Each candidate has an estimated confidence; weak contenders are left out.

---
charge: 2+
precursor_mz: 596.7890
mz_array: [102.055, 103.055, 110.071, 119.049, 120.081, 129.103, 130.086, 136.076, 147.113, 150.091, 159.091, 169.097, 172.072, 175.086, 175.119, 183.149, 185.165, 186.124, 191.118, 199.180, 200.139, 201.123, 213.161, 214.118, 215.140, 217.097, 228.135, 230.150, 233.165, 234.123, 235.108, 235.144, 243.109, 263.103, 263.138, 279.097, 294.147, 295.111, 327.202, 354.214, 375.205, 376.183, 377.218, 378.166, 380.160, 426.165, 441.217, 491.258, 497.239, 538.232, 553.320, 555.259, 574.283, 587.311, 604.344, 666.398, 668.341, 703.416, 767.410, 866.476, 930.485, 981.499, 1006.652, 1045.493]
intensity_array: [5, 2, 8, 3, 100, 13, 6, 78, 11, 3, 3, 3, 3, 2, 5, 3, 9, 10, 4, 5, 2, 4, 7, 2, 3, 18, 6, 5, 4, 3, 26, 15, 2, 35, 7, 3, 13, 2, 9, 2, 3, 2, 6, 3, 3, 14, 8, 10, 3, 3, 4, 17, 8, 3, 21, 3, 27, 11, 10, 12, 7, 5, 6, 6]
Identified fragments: 147.11 = y1; 294.15 = y2; 441.22 = y3; 555.26 = y4; 668.34 = y5; 767.41 = y6; 930.49 = y7; 1045.49 = y8; 263.10 = b2; 426.17 = b3; 129.10 = y1-H2O; 130.09 = y1-NH3; 230.15 = y2-CH4SO; 377.22 = y3-CH4SO; 491.26 = y4-CH4SO; 538.23 = y4-NH3; 604.34 = y5-CH4SO; 703.42 = y6-CH4SO; 866.48 = y7-CH4SO; 981.50 = y8-CH4SO; 235.11 = a2; 185.17 = int. VL-CO; 200.14 = int. LN-CO; 213.16 = int. VL; 228.14 = int. LN; 235.14 = int. YV-CO; 263.14 = int. YV; 279.10 = int. DY; 295.11 = int. FM(+15.99); 327.20 = int. VLN; 375.21 = int. LNF; 378.17 = int. DYV; 120.08 = Imm-F; 136.08 = Imm-Y
First choice: FDYVLNFM(+15.99)K
Confidence: high
Chemical formula: C57H81N11O15S; Calculated monoisotopic mass: 1191.5634 Da; Matched intensity: 80%; Taxon: Danio rerio

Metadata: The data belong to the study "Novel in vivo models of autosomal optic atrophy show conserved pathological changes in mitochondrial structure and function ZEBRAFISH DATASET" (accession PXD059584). The biological material was derived from Danio rerio. Experimental condition: material: larval heads. The digest was prepared with trypsin. Instrument for these spectra: Q Exactive. The peak lists were processed by MaxQuant, which moves fragments of known charge to their 1+ m/z.